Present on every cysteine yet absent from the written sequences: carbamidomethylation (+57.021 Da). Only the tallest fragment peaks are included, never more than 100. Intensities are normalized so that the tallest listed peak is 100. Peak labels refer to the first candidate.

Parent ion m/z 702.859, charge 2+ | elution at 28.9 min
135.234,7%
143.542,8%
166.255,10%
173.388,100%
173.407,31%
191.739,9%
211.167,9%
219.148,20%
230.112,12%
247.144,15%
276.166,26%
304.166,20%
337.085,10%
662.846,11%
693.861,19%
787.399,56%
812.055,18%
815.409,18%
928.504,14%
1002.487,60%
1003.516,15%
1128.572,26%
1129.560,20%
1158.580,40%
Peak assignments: a2 at 219.148, b2 at 247.144, b3 at 304.166, precursor-H2O^2 at 693.861, y7 at 787.399, y10 at 1002.487, y12 at 1158.580
Sequences that fit:
  FVGVGGTPSDELAR, probability 90%
PTMs: none; Theoretical neutral mass: 1403.7045 Da; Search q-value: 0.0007; Organism: Ferrimicrobium acidiphilum; Measured neutral mass: 1403.703 Da; Residues the ladder does not order: F1-V2, G5-T7, P8-R14

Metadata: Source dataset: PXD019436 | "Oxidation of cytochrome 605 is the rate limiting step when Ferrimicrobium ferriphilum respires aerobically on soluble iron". organism=Ferrimicrobium acidiphilum DSM 19497. Recorded for this sample: run type: fraction series; strain: DSM 19497; material: cells; fraction: basic reverse phase fraction 08. Protease used: trypsin. Fragmentation by HCD; spectra measured on Orbitrap Fusion.